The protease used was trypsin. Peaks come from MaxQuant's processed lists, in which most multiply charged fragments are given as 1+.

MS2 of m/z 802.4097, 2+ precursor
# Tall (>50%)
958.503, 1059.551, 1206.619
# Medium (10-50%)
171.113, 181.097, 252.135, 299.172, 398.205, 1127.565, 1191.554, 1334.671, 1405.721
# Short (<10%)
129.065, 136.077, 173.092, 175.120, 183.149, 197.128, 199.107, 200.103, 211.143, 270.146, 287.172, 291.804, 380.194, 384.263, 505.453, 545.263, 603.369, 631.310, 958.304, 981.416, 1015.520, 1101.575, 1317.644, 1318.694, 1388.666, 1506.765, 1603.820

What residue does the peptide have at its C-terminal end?
It is arginine (R).

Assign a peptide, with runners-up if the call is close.
PTAQFTPEELAMLR [0.99]

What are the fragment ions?
y1 175.12, y5 603.37, y8 958.50, y9 1059.55, y10 1206.62, y11 1334.67, y12 1405.72, y13 1506.77, b2 199.11, b3 270.15, b4 398.21, b5 545.26, y11-NH3 1317.64, y12-NH3 1388.67, b2-H2O 181.10, b3-H2O 252.14, b4-H2O 380.19, a2 171.11, precursor 1603.82, int(TA) 173.09, int(AQ) 200.10